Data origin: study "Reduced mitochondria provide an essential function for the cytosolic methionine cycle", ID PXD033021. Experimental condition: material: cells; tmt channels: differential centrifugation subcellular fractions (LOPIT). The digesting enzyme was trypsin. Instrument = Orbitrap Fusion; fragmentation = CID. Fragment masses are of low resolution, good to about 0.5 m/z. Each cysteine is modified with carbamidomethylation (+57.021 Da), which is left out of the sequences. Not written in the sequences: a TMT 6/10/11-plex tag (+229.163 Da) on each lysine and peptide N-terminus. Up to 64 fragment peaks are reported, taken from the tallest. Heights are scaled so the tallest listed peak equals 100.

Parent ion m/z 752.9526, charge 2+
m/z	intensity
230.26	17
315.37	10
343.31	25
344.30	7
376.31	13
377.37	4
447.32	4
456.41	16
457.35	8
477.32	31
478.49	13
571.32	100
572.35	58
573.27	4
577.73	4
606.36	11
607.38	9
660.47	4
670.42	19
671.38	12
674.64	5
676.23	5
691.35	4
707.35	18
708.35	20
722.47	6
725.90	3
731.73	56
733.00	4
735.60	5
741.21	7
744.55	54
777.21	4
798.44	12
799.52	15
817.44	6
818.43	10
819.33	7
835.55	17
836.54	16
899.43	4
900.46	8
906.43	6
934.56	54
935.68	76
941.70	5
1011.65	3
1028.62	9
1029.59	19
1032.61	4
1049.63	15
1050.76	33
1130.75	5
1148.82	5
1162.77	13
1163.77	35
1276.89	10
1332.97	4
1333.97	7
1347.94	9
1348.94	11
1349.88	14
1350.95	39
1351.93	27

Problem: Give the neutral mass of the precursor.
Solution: (m/z − 1.00728) × 2 = 1503.891 Da.

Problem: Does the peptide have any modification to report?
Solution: No modification to report.

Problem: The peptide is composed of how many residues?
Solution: The peptide is 9 residues long.

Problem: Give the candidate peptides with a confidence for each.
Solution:
- LLDVQTETK (confidence 99%)

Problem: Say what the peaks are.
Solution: y1 (376.31), y2 (477.32), y3 (606.36), y4 (707.35), y5 (835.55), y6 (934.56), y7 (1049.63), y8 (1162.77), b1 (343.31), b2 (456.41), b3 (571.32), b4 (670.42), b5 (798.44), b6 (899.43), b7 (1028.62), y5-H2O (817.44), y5-NH3 (818.43), y7-NH3 (1032.61), b7-NH3 (1011.65), a1 (315.37), y1 isotope (377.37), y2 isotope (478.49)

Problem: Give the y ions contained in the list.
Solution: y1, y2, y3, y4, y5, y6, y7 and y8.